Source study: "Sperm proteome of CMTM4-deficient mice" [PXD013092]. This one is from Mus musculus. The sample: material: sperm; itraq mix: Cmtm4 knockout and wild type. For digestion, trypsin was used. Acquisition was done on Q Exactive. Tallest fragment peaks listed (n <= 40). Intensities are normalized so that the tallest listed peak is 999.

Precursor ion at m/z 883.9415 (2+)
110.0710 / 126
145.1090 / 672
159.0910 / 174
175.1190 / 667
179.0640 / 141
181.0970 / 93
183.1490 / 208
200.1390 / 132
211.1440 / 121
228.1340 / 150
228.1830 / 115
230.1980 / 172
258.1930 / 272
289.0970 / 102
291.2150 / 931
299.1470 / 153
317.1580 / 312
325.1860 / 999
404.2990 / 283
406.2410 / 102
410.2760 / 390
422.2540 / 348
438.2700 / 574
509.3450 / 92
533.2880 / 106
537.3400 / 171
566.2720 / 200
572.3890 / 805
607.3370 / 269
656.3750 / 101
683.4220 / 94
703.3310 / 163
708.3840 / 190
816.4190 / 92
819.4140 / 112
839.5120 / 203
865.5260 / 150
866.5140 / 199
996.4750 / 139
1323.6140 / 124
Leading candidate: (itraq4)-IWPTEC(cam)QTGQMK(itraq4)
Estimated confidence: very high
Modifications: an iTRAQ 4-plex tag on the N-terminus, carbamidomethylation on C6 and an iTRAQ 4-plex tag on K12
Molecular formula: C71[13C]6H123N19[15N]2O22S2
Precursor mass error: -2.9 ppm
Intensity explained: 34%
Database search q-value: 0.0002
Source protein: Cilia- and flagella-associated protein 52 (Cfap52, Q5F201)
Order not shown by the fragments: P3-E5, C6-Q7, G9-Q10
What each peak is:
intact tag: 145.1090
immonium W: 159.0910
a1+: 230.1980
b1+: 258.1930
y1+: 291.2150
y2+: 422.2540
y3-NH3+: 533.2880
y4+: 607.3370
y5+: 708.3840
y6-NH3+: 819.4140
y7+: 996.4750
y10+: 1323.6140